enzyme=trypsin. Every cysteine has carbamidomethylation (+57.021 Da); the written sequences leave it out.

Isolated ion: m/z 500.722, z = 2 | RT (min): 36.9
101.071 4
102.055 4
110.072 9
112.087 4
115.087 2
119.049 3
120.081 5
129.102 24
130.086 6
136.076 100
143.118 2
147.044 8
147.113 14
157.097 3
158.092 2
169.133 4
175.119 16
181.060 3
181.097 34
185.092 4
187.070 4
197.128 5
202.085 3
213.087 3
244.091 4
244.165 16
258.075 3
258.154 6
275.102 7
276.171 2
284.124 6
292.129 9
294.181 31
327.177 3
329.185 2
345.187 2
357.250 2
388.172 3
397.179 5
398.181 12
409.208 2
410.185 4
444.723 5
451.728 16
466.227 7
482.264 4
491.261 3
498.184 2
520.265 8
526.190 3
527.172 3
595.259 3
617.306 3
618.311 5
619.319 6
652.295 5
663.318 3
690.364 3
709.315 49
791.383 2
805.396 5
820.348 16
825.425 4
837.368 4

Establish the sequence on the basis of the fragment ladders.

Precursor m/z 500.722 at 2+ works out to 999.429 Da neutral mass.

Here is the y series, read from the C-terminus and starting from water plus a proton (19.018):
y1 147.113: +128.095 = K
y2 294.181: +147.068 = F
y3 409.208: +115.027 = D
y4 466.227: +57.019 = G
y 652.295: +186.068 = a gap that could be W, or A + D, or E + G
y 709.315: +57.020 = G
y 837.368: +128.053 = Q
The last y ion falls 163.07 short of MH+, which corresponds to Y

What the steps support is YQG[186.068 Da]GDFK; they leave the rest open.

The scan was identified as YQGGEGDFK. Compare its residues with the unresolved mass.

GE weighs 186.064, for the gap of 186.068.
Total: 999.430 Da calculated, 999.429 Da from the precursor.

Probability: 99%
Ions assigned:
Imm-Q 101.071
Imm-E 102.055
Imm-F 120.081
y1-H2O 129.102
y1-NH3 130.086
Imm-Y 136.076
y1 147.113
internal-GE 187.070
internal-GGE 244.091
b2-NH3 275.102
y2-H2O 276.171
b2 292.129
y2 294.181
y3 409.208
y8-H2O++ 410.185
y4 466.227
y6 652.295
y7 709.315
y8-NH3 820.348
y8 837.368